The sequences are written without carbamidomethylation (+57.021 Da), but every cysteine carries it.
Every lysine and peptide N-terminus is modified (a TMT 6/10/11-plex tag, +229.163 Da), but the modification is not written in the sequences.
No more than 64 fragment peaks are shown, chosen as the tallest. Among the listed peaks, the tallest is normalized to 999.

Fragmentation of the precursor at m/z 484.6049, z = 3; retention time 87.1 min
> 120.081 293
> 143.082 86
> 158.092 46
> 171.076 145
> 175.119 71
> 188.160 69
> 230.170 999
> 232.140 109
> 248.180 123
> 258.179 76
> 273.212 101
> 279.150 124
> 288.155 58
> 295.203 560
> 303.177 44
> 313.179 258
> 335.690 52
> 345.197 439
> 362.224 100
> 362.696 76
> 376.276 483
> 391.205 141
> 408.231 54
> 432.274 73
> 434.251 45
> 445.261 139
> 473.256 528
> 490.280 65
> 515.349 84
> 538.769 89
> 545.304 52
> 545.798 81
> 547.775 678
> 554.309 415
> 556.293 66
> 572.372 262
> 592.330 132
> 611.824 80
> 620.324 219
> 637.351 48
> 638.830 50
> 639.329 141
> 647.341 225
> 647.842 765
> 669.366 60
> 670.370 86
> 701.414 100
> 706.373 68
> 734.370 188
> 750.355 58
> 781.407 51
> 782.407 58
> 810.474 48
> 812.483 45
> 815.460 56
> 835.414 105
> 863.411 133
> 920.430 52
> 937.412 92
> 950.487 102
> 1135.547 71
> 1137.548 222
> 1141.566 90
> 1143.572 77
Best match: DQFNEGRK (confident, 99%)
Chemical formula: C57[13C]8H104N16[15N]2O19
Share of listed intensity explained: 54%
Bond coverage: 7 of 7
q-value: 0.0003
Protein: Phospholipid-transporting ATPase ABCA3 (ABCA3, Q99758)
Residues: 1089-1096
Taxon: Homo sapiens
Precursor neutral mass: 1450.793 Da
Marked peaks:
230.170,tag ion
295.203,y3(2+)
473.256,b2
376.276,y1
345.197,b1
554.309,y7(2+)
120.081,Imm-F
572.372,y3-NH3
620.324,b3
734.370,b4
445.261,a2
863.411,b5
592.330,a3
835.414,a5
701.414,y4-NH3
538.769,b7(2+)
515.349,y2-NH3
545.798,y7-NH3(2+)
258.179,y2-NH3(2+)
706.373,a4
490.280,y6(2+)
815.460,y5-NH3
408.231,y5-NH3(2+)
545.304,y7-H2O(2+)
920.430,b6

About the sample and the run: The biological source of the sample is Homo sapiens. Conditions of this sample: material: lung tissue; clinical group: never-smoker lung adenocarcinoma without EGFR or ALK alteration; extract: tryptic peptides, high-pH reversed-phase fraction, global proteome; fraction: 8. The proteins had been digested by trypsin. Fragmentation was carried out by HCD, with Q Exactive as the instrument.